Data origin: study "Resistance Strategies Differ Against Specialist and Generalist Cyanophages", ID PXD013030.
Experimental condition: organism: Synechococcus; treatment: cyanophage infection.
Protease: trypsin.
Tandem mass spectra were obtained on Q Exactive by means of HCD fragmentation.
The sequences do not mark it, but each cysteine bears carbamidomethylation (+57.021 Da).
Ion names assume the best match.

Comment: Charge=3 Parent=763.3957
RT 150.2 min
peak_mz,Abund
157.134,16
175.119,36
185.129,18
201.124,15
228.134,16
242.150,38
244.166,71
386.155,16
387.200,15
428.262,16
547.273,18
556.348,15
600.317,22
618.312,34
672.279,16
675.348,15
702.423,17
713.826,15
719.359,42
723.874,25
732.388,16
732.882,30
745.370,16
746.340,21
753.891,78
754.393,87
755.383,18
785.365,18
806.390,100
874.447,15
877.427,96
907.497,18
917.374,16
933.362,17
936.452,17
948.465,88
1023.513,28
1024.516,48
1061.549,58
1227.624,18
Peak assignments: y5 = 547.273 | y6 = 618.312 | y7 = 719.359 | y8 = 806.390 | y9 = 877.427 | y10 = 948.465 | y11 = 1061.549 | b2 = 242.150 | b6 = 672.279 | b7 = 785.365 | b11 = 1227.624 | y2-NH3 = 201.124 | b9-H2O = 1023.513 | AL-CO internal = 157.134 | AL internal = 185.129
Leading candidate: LQDDEALKQSVLAASTADDVAK
Estimated probability: 90%
Modifications: none
Formula: C96H162N26O38
Calculated monoisotopic mass: 2287.1543 Da
Share of listed intensity explained: 47%
Bond coverage: 10 of 21